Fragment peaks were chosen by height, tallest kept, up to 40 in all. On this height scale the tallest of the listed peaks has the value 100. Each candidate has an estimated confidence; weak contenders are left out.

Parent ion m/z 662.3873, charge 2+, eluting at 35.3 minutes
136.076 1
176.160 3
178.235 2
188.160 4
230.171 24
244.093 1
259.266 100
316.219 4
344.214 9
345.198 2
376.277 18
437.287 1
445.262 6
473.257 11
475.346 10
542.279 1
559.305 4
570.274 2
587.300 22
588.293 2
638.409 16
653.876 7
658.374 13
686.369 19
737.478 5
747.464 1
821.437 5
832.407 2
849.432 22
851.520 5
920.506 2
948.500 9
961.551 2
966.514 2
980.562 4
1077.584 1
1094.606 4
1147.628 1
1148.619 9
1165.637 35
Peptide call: [TMT6plex]-NENVYVK[TMT6plex] (prob. 99%)
Chemical formula: C54[13C]8H100N12[15N]2O17 | Backbone bonds with an ion: 6 of 6 | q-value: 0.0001 | Protein: Laccase (cotA, P07788) | Position in protein: 65-71 | Neutral mass: 1322.760 Da | Order taken from the database: none
Annotated peaks:
Y immonium	136.076
whole tag	230.171
int. EN	244.093
a1	316.219
b1	344.214
y1	376.277
a2	445.262
b2	473.257
y2	475.346
a3	559.305
b3-17	570.274
b3	587.300
y3	638.409
p-17^2+	653.876
a4	658.374
b4	686.369
y4	737.478
a5	821.437
b5-17	832.407
b5	849.432
y5	851.520
a6	920.506
b6	948.500
y6	980.562

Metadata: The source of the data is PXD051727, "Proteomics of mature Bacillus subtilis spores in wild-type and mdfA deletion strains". Sample source (organism): Bacillus subtilis PY79. Experimental condition: strain: PY79; material: mature spores; extract: high pH reversed-phase peptide fraction; fraction: 3. Proteins were proteolysed with trypsin. The spectra were recorded on Orbitrap Fusion.